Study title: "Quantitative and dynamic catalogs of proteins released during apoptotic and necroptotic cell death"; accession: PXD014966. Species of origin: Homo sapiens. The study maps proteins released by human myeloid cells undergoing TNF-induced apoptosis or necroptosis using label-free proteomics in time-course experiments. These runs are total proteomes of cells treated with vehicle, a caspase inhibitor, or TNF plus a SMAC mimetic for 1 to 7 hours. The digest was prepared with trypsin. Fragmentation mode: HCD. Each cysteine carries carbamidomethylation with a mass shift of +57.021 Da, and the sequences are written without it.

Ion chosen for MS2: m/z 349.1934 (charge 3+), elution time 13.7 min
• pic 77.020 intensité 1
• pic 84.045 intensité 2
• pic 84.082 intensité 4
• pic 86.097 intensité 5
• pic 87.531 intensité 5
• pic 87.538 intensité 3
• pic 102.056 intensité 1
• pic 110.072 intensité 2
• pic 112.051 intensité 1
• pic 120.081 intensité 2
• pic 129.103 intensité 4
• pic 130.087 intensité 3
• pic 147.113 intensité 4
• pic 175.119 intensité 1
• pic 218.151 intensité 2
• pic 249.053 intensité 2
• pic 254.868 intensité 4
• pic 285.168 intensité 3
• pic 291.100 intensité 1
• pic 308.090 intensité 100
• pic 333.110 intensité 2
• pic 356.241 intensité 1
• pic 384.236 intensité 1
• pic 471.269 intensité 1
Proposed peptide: RQVSVEEAK 90%
Molecular formula: C43H76N14O16 | Monoisotopic mass: 1044.5564 Da | Share of listed intensity explained: 17% | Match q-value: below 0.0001 | Source protein: Ras-related protein Ral-A (RALA, P11233) | Location: 135-143 | Measured neutral mass: 1044.558 Da | Residues the ladder does not order: R1-Q2, V5-E7
Explained peaks: [(84.045, "imm(E-H2O)"), (84.082, "imm(K-NH3)"), (102.056, "imm(E)"), (129.103, "y1-H2O"), (130.087, "y1-NH3"), (147.113, "y1"), (218.151, "y2"), (285.168, "b2"), (356.241, "a3"), (384.236, "b3"), (471.269, "b4")]